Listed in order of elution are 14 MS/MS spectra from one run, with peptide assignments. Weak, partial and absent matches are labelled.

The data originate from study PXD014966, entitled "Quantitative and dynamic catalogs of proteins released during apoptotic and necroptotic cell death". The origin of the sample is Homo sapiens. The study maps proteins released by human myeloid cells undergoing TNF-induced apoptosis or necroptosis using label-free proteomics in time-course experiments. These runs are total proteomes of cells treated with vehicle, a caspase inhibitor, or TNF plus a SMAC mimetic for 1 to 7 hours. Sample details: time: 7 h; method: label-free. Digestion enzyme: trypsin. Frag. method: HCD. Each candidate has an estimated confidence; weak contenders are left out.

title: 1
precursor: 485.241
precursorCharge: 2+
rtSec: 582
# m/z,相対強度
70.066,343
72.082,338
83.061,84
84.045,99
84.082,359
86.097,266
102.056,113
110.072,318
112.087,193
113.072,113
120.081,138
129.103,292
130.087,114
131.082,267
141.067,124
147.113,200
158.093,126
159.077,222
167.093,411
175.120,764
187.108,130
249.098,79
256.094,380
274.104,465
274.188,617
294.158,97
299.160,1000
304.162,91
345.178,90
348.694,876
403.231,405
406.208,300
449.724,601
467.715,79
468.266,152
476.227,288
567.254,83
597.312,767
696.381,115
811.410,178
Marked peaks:
175.120,y1 +R
274.188,y2 +V
403.231,y3 +E
597.312,y4 +H[+57.0215]
299.160,y4^2
696.381,y5 +V
348.694,y5^2
811.410,y6 +D
406.208,y6^2
449.724,y7^2 +S
159.077,b2 +AS
274.104,b3 +D
567.254,b5 +VH[+57.0215]
158.093,y1-NH3
141.067,b2-H2O
256.094,b3-H2O
131.082,a2
294.158,internal VH[+57.0215]
72.082,V immonium
84.045,E-H2O immonium
102.056,E immonium
110.072,H immonium
112.087,R-NH3 immonium
Putative peptide: ASDVH[+57.0215]EVR
Conf.: 75%

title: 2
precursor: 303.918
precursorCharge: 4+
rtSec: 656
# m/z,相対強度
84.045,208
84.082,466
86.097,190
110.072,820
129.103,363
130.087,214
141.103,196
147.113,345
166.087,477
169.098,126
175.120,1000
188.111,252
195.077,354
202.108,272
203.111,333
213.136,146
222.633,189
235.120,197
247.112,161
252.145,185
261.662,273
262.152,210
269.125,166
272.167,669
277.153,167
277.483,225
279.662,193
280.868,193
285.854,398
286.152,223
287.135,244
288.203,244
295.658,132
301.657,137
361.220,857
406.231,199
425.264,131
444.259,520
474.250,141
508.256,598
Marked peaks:
147.113,y1 +K
406.231,y4 +TGT
252.145,y5^2 +P
169.098,b2 +PA
202.108,b4^2 +PH
474.250,b5 +A
129.103,y1-H2O
130.087,y1-NH3
141.103,a2
84.082,K-NH3 immonium
110.072,H immonium
Putative peptide: PAPHAVHPTGTK
Conf.: 90%
Chemical formula: C54H85N17O15
Protein's organism: Homo sapiens

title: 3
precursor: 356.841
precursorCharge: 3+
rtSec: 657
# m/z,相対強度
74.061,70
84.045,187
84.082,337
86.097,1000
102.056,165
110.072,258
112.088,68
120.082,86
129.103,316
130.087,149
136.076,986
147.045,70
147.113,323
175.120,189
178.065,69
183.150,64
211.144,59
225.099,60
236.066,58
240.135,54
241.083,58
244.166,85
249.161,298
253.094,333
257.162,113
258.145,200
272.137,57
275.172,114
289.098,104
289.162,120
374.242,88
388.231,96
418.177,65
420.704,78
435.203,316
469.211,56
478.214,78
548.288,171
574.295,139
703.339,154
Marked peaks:
175.120,y1 +R
289.162,y2 +N
388.231,y3 +V
574.295,y5 +GE
703.339,y6 +E
420.704,y7^2 +H
478.214,y8^2 +N[+0.9840]
272.137,y2-NH3
469.211,y8-H2O^2
84.045,E-H2O immonium
86.097,L/I immonium
102.056,E immonium
110.072,H immonium
112.088,R-NH3 immonium
Putative peptide: IN[+0.9840]HEGEVNR
Conf.: 98%
Chemical formula: C43H69N15O17

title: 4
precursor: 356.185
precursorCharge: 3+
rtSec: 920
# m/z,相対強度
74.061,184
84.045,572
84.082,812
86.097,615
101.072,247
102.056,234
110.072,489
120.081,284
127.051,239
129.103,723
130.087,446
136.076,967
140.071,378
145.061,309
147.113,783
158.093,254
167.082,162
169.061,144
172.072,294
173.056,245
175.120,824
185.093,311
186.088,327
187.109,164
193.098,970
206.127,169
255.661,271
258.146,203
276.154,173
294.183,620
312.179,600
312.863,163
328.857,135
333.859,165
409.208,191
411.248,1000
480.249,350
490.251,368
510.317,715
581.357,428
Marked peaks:
175.120,y1 +R
312.179,y2 +H
411.248,y3 +V
206.127,y3^2
510.317,y4 +V
255.661,y4^2
581.357,y5 +A
173.056,b2 +N[+0.9840]G
158.093,y1-NH3
145.061,a2
84.045,Q-NH3 immonium
101.072,Q immonium
110.072,H immonium
Putative peptide: N[+0.9840]GQNAAVVHR
Conf.: 80%
Competing matches: NGQN[+0.9840]AAVVHR (10%)
The doubt is over which residue is modified.
Protein's organism: Homo sapiens

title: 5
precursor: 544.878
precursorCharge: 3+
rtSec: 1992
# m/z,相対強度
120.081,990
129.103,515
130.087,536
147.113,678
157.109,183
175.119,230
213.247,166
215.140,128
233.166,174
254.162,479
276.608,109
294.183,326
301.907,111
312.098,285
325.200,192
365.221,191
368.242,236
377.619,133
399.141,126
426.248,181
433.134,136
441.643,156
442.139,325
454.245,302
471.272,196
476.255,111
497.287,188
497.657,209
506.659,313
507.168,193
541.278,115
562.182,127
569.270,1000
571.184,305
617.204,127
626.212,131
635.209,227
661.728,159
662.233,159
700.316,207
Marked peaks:
147.113,y1 +K
294.183,y2 +F
365.221,y3 +A
254.162,b2 +RP
325.200,b3 +A
454.245,b4 +E
569.270,b5 +D
700.316,b6 +M
441.643,b7^2 +E[+52.9115]
129.103,y1-H2O
130.087,y1-NH3
476.255,y4-NH3
426.248,a4
541.278,a5
120.081,F immonium
Putative peptide: RPAEDMEEEQAFK, carrying an iron(III) ion in place of three protons (+52.911 Da) at an undetermined site
Conf.: 90%
Protein's organism: Homo sapiens

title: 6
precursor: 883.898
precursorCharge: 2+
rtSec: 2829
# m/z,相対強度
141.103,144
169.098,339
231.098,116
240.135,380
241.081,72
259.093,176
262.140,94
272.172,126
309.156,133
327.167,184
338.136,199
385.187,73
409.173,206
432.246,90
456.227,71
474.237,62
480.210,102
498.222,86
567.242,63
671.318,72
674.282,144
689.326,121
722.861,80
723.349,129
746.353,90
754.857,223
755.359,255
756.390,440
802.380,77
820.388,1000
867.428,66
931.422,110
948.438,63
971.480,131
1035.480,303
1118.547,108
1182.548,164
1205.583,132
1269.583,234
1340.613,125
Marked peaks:
262.140,y2 +DK
432.246,y4 +GL
820.388,y8
1035.480,y10 +SQ
1182.548,y11 +F
1269.583,y12 +S
1340.613,y13 +A
754.857,y15^2 +PA
259.093,b2 +EE
498.222,b5 +PAA
756.390,y8-CH4SO
802.380,y8-H2O
931.422,y9-NH3
971.480,y10-CH4SO
1118.547,y11-CH4SO
1205.583,y12-CH4SO
722.861,y15-CH4SO^2
241.081,b2-H2O
338.136,b3-H2O
409.173,b4-H2O
480.210,b5-H2O
567.242,b6-H2O
231.098,a2
141.103,internal PA-CO
169.098,internal PA
240.135,internal PAA
327.167,internal PAAS
474.237,internal PAASF
755.359,y15^2 13C
Putative peptide: EEPAASFSQPGSM[+15.9949]GLDK
Conf.: 95%
Chemical formula: C74H115N19O29S
Protein's organism: Homo sapiens

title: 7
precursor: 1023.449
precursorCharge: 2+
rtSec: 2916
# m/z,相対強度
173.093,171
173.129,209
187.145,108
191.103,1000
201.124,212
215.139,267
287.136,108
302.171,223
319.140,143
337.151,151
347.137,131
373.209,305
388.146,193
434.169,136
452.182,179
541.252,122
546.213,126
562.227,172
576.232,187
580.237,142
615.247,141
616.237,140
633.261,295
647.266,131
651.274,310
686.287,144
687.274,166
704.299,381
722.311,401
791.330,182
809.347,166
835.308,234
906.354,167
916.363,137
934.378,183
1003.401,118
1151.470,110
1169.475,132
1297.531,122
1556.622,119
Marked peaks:
191.103,y2 +TA
452.182,b5
580.237,b6 +Q
651.274,b7 +A
722.311,b8 +A
809.347,b9 +S
1169.475,b13
1297.531,b14 +Q
1556.622,b17 +GSD
173.093,y2-H2O
373.209,y4-H2O
347.137,b4-H2O
434.169,b5-H2O
562.227,b6-H2O
633.261,b7-H2O
704.299,b8-H2O
791.330,b9-H2O
1151.470,b13-H2O
173.129,internal SL-CO
187.145,internal LT-CO
201.124,internal SL
215.139,internal LT
287.136,internal SQA
302.171,internal SLT
388.146,internal QGSD
Putative peptide: GGSYSQAASSN[+0.9840]SAQGSDVSLTA
Conf.: 85%
Chemical formula: C81H128N24O38
Protein's organism: Homo sapiens

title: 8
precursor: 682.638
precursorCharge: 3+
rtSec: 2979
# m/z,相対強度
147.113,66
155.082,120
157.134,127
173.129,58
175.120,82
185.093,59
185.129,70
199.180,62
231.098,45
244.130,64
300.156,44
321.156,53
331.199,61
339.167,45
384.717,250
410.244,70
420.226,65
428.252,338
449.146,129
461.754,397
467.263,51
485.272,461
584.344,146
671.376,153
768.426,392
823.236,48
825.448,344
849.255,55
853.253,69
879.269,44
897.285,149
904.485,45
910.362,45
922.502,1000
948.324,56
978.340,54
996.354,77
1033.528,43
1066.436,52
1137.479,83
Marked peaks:
147.113,y1 +K
331.199,y3 +PS
428.252,y4 +P
485.272,y5 +G
584.344,y6 +V
671.376,y7 +S
768.426,y8 +P
384.717,y8^2
825.448,y9 +G
922.502,y10 +P
461.754,y10^2
185.129,b2 +AL
897.285,b9
996.354,b10 +V
410.244,y4-H2O
467.263,y5-H2O
904.485,y10-H2O
1033.528,y11-NH3
879.269,b9-H2O
978.340,b10-H2O
157.134,a2
155.082,internal PG
185.093,internal SP
244.130,internal SVG
339.167,internal PGPS
Putative peptide: ALSGTSPDDVQPGPSVGPPSK with an iron(III) ion in place of three protons (+52.911 Da); the site is not settled
Conf.: 90%
Protein's organism: Homo sapiens

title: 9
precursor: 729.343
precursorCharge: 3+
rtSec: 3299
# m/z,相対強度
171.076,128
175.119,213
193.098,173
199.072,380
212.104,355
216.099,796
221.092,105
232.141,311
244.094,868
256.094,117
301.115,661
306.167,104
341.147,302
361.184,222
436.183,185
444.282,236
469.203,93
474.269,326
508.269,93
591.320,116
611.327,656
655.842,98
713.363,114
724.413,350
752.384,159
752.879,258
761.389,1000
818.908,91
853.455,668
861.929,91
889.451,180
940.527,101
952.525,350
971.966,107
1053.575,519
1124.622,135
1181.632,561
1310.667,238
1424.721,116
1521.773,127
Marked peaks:
175.119,y1 +R
232.141,y2 +G
361.184,y3 +E
474.269,y4 +L
611.327,y5 +H
306.167,y5^2
724.413,y6 +I
853.455,y7 +E
952.525,y8 +V
1053.575,y9 +T
1181.632,y11 +GA
591.320,y11^2
1310.667,y12 +E
655.842,y12^2
1424.721,y13 +N
1521.773,y14 +P
761.389,y14^2
861.929,y16^2 +SN
971.966,y18^2 +GY
244.094,b2 +[+57.0215]-GE
301.115,b3 +G
752.384,y14-H2O^2
752.879,y14-NH3^2
216.099,a2
193.098,internal GY-CO
212.104,internal NP
221.092,internal GY
341.147,internal PNE
469.203,internal PNEGA
Putative peptide: [+57.0215]-GEGYSNPNEGATVEIHLEGR
Conf.: 75%

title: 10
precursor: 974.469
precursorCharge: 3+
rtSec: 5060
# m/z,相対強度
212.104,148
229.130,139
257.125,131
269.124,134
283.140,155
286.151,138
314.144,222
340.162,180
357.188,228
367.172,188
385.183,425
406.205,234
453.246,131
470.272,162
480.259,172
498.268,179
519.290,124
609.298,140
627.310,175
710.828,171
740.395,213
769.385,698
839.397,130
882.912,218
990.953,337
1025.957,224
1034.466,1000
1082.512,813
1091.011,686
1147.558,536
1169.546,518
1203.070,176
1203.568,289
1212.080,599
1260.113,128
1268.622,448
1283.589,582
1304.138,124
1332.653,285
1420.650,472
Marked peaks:
406.205,y4
519.290,y5 +L
769.385,y7 +SY
1082.512,y10 +PTD
1169.546,y11 +S
1283.589,y12 +N
1420.650,y13 +H
710.828,y13^2
839.397,y16^2 +GSL
882.912,y17^2 +S
990.953,y19^2 +SE
1034.466,y20^2 +S
1091.011,y21^2 +L
1147.558,y22^2 +L
1212.080,y23^2 +E
1268.622,y24^2 +L
1304.138,y25^2 +A
1332.653,y26^2 +G
257.125,b4
314.144,b5 +G
385.183,b6 +A
498.268,b7 +L
627.310,b8 +E
740.395,b9 +L
1025.957,y20-NH3^2
1203.070,y23-H2O^2
1203.568,y23-NH3^2
367.172,b6-H2O
480.259,b7-H2O
609.298,b8-H2O
229.130,a4
286.151,a5
357.188,a6
470.272,a7
Putative peptide: GGAAGALELLSSESGSLHNSPTDSYLGSSR picked at isotope +1
Conf.: 99%
Chemical formula: C121H194N36O48
Protein's organism: Homo sapiens

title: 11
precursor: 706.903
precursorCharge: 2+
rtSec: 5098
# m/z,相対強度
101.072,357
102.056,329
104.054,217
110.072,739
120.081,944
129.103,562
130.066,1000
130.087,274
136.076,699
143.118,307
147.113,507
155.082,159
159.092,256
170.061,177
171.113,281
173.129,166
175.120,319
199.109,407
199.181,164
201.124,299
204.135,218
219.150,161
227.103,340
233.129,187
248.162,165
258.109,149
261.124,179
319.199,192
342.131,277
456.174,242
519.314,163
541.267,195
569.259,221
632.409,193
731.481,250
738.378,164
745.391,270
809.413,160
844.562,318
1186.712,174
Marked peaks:
147.113,y1 +K
248.162,y2 +T
319.199,y3 +A
519.314,y5 +TV
844.562,y8 +LVL
1186.712,y11 +DNL
227.103,b2 +PE
342.131,b3 +D
456.174,b4 +N
569.259,b5 +L
129.103,y1-H2O
130.087,y1-NH3
199.109,a2
541.267,a5
102.056,E immonium
Putative peptide: PEDNLLVLTVATK
Conf.: 99%
Chemical formula: C63H109N15O21
Protein's organism: Homo sapiens

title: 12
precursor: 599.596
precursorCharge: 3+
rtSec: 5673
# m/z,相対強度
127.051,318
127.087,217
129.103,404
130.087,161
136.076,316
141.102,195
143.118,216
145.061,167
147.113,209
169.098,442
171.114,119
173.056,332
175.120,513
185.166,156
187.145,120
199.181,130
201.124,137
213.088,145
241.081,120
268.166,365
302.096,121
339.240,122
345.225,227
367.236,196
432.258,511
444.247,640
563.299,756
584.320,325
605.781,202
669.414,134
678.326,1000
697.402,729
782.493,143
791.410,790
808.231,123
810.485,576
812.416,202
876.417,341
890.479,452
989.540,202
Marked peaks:
175.120,y1 +R
345.225,y3 +GL
432.258,y4 +S
563.299,y5 +M
678.326,y6 +D
791.410,y7 +I
890.479,y8 +V
989.540,y9 +V
173.056,b2 +GD
302.096,b3 +E
808.231,b8
145.061,a2
141.102,internal PA-CO
143.118,internal AV-CO
169.098,internal PA
171.114,internal AV
268.166,internal VPA
367.236,internal VPAV
Putative peptide: GDEEGVPAVVIDMSGLR with an iron(III) ion in place of three protons (+52.911 Da); the site is not settled
Conf.: 90%
Protein's organism: Homo sapiens

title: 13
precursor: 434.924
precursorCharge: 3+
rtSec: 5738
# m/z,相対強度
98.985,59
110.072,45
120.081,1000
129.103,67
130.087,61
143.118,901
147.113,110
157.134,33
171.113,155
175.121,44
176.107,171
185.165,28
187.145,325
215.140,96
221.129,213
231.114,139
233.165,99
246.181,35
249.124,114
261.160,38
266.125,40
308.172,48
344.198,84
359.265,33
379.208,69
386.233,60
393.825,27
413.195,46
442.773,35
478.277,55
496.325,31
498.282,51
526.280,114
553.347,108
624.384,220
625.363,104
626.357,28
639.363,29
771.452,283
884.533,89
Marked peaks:
147.113,y1 +K
246.181,y2 +V
359.265,y3 +L
496.325,y4 +H
553.347,y5 +G
624.384,y6 +A
771.452,y7 +F
386.233,y7^2
884.533,y8 +L
442.773,y8^2
171.113,b2 +GL
129.103,y1-H2O
130.087,y1-NH3
143.118,a2
187.145,internal TL-CO
215.140,internal TL
221.129,internal FT-CO
231.114,internal FT-H2O
233.165,internal LF-CO
249.124,internal FT
261.160,internal LF
266.125,internal AGH
308.172,internal GHL
379.208,internal AGHL
413.195,internal FAGH
110.072,H immonium
120.081,F immonium
Putative peptide: GLFTLFAGHLVK
Conf.: 99%
Chemical formula: C64H99N15O14
Protein's organism: Homo sapiens

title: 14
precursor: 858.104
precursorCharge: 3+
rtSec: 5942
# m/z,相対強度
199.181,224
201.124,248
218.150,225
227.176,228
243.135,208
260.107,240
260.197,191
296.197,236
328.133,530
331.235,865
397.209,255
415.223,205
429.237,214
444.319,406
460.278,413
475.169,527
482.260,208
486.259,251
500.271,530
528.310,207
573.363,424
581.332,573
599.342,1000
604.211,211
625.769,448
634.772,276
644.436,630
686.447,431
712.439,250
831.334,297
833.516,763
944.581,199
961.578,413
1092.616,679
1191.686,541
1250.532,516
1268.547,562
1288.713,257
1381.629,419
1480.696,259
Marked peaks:
218.150,y2 +AK
331.235,y3 +L
460.278,y4 +E
573.363,y5 +L
686.447,y6 +I
833.516,y7 +F
961.578,y8 +Q
1092.616,y9 +M
1191.686,y10 +V
328.133,b3 +C[+39.9949]AL
475.169,b4 +M[+15.9949]
604.211,b5 +E
831.334,b7 +QV
1268.547,b11
634.772,b11^2
1381.629,b12 +I
1480.696,b13 +V
201.124,y2-NH3
1250.532,b11-H2O
625.769,b11-H2O^2
199.181,internal IL-CO
227.176,internal IL
243.135,internal LE
260.107,internal MQ
Putative peptide: C[+39.9949]ALM[+15.9949]EQVAHQTIVMQFILELAK
Conf.: 70%